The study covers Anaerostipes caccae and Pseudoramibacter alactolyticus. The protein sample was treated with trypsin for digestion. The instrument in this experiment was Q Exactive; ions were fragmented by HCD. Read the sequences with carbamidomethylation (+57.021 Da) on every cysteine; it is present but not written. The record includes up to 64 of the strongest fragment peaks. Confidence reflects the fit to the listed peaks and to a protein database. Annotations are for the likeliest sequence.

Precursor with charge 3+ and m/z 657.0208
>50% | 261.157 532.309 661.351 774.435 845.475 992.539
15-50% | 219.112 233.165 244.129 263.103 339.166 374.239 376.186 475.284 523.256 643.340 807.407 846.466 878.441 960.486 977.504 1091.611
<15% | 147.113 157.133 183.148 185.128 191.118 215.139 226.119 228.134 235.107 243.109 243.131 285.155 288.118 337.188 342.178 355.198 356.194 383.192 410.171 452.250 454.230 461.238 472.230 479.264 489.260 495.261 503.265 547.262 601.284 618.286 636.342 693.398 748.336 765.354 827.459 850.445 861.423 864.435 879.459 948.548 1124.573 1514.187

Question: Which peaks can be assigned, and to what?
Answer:
| m/z | ion |
|---|---|
| 147.113 | y(1) |
| 374.239 | y(3) |
| 475.284 | y(4) |
| 532.309 | y(5) |
| 661.351 | y(6) |
| 774.435 | y(7) |
| 845.475 | y(8) |
| 992.539 | y(9) |
| 1091.611 | y(10) |
| 261.157 | b(2) |
| 376.186 | b(3) |
| 523.256 | b(4) |
| 636.342 | b(5) |
| 807.407 | b(7) |
| 878.441 | b(8) |
| 977.504 | b(9) |
| 1124.573 | b(10) |
| 244.129 | y(2)-NH3 |
| 643.340 | y(6)-H2O |
| 827.459 | y(8)-H2O |
| 861.423 | b(8)-NH3 |
| 960.486 | b(9)-NH3 |
| 233.165 | a(2) |
| 495.261 | a(4) |
| 850.445 | a(8) |
| 157.133 | int AL-CO |
| 185.128 | int AL |
| 191.118 | int FA-CO |
| 215.139 | int TI |
| 219.112 | int FA |
| 228.134 | int LN |
| 235.107 | int FD-CO |
| 243.109 | int NGA |
| 243.131 | int LE |
| 263.103 | int FD |
| 285.155 | int LNG |
| 288.118 | int EGT |
| 342.178 | int NGAV |
| 356.194 | int LNGA |
| 410.171 | int FDF |
| 461.238 | int FALE |

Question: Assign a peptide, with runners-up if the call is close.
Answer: IFDFLNGAVFALEGTINK, probability 0.99

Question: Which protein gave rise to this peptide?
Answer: Cell division protein SepF (sepF, E6MEK0, Pseudoramibacter alactolyticus), residues 103 to 120.

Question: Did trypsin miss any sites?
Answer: Count: 0.